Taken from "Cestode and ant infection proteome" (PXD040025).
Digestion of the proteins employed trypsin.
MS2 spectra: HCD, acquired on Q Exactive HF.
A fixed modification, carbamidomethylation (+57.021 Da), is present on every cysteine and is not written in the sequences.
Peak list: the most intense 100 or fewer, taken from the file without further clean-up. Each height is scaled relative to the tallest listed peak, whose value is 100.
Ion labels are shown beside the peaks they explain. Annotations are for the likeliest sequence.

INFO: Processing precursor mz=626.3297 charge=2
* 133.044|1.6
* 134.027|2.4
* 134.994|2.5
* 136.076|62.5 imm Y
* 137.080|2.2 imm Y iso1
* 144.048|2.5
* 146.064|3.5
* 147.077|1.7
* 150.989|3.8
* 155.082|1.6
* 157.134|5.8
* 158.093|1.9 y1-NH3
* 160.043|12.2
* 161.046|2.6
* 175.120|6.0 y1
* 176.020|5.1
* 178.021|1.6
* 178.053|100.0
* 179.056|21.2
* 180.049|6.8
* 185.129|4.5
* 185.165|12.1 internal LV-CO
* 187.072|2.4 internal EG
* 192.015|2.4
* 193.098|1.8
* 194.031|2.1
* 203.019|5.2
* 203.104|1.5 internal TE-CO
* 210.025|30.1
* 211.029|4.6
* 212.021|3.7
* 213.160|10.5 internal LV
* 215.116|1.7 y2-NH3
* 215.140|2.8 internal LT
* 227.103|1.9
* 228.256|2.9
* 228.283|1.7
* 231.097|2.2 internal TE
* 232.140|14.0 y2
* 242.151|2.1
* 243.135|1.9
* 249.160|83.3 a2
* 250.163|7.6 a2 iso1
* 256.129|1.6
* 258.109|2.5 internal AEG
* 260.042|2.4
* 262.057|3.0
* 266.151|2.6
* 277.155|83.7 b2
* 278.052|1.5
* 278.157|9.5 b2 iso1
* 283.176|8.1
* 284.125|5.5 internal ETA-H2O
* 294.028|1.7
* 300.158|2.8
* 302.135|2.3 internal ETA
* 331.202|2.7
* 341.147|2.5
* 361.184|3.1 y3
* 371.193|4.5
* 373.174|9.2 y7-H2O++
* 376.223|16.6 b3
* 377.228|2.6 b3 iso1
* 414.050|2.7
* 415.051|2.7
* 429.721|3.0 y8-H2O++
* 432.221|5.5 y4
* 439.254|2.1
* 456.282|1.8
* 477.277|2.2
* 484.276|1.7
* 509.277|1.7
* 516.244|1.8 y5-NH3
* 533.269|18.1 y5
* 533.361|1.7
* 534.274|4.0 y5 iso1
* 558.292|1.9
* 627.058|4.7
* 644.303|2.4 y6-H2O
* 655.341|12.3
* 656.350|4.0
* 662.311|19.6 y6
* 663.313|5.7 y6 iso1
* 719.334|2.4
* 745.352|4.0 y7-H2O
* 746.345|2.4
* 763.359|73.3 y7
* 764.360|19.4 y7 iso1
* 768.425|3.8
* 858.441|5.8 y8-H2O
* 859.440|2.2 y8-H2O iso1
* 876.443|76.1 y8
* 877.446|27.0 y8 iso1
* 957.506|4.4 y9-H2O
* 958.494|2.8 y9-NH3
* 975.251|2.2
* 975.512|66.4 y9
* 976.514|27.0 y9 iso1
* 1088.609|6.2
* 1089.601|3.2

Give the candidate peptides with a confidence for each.
YLVLTETAEGR (90%)

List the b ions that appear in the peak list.
b2 and b3.